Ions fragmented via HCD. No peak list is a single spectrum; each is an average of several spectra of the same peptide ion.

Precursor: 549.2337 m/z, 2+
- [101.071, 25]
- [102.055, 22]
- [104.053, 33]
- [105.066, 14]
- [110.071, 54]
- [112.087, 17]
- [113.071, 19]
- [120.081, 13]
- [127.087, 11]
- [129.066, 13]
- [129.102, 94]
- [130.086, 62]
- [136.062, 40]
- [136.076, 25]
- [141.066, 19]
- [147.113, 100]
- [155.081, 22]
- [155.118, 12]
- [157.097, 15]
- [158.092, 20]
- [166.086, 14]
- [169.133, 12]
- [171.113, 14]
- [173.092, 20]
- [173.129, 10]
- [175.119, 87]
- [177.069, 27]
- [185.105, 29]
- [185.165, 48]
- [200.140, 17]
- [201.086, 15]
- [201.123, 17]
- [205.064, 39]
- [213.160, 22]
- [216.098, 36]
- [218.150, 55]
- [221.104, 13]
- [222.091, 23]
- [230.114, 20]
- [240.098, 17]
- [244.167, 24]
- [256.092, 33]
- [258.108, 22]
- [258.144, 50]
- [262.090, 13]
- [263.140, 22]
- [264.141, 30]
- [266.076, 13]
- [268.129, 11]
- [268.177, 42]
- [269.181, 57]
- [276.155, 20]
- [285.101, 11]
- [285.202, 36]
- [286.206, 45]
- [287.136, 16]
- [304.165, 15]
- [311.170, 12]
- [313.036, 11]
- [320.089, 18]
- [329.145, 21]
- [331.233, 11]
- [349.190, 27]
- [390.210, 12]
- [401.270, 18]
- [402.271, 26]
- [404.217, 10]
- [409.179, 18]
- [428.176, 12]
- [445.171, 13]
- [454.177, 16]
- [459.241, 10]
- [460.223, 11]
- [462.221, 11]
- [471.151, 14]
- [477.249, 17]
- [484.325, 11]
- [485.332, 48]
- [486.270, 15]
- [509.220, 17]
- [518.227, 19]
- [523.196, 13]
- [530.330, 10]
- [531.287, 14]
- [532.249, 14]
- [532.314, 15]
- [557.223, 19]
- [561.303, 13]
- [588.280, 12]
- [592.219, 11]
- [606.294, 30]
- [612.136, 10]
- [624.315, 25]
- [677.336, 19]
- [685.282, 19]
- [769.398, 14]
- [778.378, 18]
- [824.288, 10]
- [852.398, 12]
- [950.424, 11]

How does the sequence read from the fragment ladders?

The precursor, m/z 549.2337 with charge state 2+, has neutral mass 1096.453 Da.

y ions: C-terminus first, starting mass water plus a proton (19.018):
y1 147.113: +128.095 = K
y2 218.150: +71.037 = A
y3 349.190: +131.040 = M
y4 477.249: +128.059 = Q
y5 606.294: +129.045 = E
y6 677.336: +71.042 = A
y7 778.378: +101.042 = T
y9 950.424: +172.046 = a gap consistent with D + G
Last y ion to MH+: 147.04 = M(+15.99)

b ladder from the N-terminus, baseline proton = 1.007:
b2 205.064: +204.057 = a gap consistent with C + T, or G + M(+15.99)
b3 320.089: +115.025 = D

Joining the ladders at b 205.064 and y 950.424: 57.02 = G

Match: M[+15.9949]GDTAEQMAK, calculated mass 1096.453 Da.

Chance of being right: 99%
Interpreted peaks:
147.113 y(1)
218.150 y(2)
349.190 y(3)
477.249 y(4)
606.294 y(5)
677.336 y(6)
778.378 y(7)
950.424 y(9)
205.064 b(2)
320.089 b(3)
129.102 y(1)-H2O
130.086 y(1)-NH3
200.140 y(2)-H2O
201.123 y(2)-NH3
459.241 y(4)-H2O
460.223 y(4)-NH3
588.280 y(5)-H2O
141.066 b(2)-CH4SO
256.092 b(3)-CH4SO
428.176 b(5)-CH4SO
557.223 b(6)-CH4SO
685.282 b(7)-CH4SO
177.069 a(2)
329.145 int. AEQ
101.071 Imm-Q
102.055 Imm-E
104.053 Imm-M